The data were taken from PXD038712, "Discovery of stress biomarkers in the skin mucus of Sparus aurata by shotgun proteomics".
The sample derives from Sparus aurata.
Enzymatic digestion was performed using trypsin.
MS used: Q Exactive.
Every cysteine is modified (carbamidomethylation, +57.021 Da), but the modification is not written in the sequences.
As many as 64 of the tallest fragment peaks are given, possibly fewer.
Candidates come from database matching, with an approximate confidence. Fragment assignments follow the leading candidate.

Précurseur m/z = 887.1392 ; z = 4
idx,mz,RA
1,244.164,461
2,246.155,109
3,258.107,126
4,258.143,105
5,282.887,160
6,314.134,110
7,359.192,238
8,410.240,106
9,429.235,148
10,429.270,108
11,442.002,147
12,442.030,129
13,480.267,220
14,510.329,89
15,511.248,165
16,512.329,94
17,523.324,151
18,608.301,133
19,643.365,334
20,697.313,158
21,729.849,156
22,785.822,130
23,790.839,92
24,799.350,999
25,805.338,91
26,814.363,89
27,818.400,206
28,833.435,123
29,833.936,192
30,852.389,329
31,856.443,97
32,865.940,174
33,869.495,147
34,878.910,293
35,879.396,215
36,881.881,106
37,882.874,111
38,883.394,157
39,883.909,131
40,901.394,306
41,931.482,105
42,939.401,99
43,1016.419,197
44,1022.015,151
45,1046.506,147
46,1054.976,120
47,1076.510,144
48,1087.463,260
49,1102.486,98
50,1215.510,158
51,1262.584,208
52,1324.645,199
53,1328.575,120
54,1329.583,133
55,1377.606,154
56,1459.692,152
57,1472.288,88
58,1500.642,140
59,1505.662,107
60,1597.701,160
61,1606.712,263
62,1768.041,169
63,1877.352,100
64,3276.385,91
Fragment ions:
- 799.350: y15 2+
- 901.394: y8
- 1087.463: y10
- 480.267: y4
- 1016.419: y9
- 511.248: int PPSTQ
- 1597.701: y15
- 1215.510: y11
- 883.394: y17 2+
- 1500.642: y14
- 258.107: b2
- 882.874: parent-NH3 4+
- 246.155: y2
- 881.881: b17-H2O 2+
- 939.401: b18 2+
- 790.839: y15-NH3 2+
- 814.363: y7
Proposed peptides:
1. QETGMDYKPGM(+15.99)SPPSSAPAPPSTQADSSSCPHAR	50%
2. QETGM(+15.99)DYKPGMSPPSSAPAPPSTQADSSSCPHAR	40%
From protein: Bifunctional glutamate/proline--tRNA ligase (EPRS1, A0A671YUF6)
Observed mass: 3544.528 Da
Likely also present: APTQDTDDLSDEQIAR (2+, m/z 887.91): y7 818.400, y8 931.482, y9 1046.506, y11 1262.584, y12 1377.606, y13 1505.662, y14 1606.712